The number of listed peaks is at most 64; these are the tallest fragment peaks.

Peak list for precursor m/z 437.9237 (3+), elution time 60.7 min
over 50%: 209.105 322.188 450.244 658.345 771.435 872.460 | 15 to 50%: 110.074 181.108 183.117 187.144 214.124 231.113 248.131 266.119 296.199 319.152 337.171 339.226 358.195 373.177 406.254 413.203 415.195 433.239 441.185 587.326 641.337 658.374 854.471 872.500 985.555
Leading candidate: VNLLTLAHQFR
Confidence: high
Modified residues: none
Monoisotopic mass: 1310.7459 Da
Bonds covered: 6 of 10
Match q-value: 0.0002
Source protein: Dynein regulatory complex protein 10 (Iqcd, Q9D3V1)
Protein positions: 136-146
Protein's organism: Mus musculus
Order taken from the database: V1-L3, A7-H8, F10-R11
What each peak is: y5 (658.345) | y7 (872.460) | y6 (771.435) | y3 (450.244) | y2 (322.188) | y8 (985.555) | y7-18 (854.471)

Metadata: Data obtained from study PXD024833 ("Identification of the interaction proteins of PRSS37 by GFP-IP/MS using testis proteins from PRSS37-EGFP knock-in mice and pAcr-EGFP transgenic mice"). This one is from Mus musculus. Recorded for this sample: material: testis; genotype: pAcr-EGFP transgenic; extract: anti-GFP immunoprecipitation. The protein sample was treated with trypsin for digestion. The instrument in this experiment was TripleTOF 5600.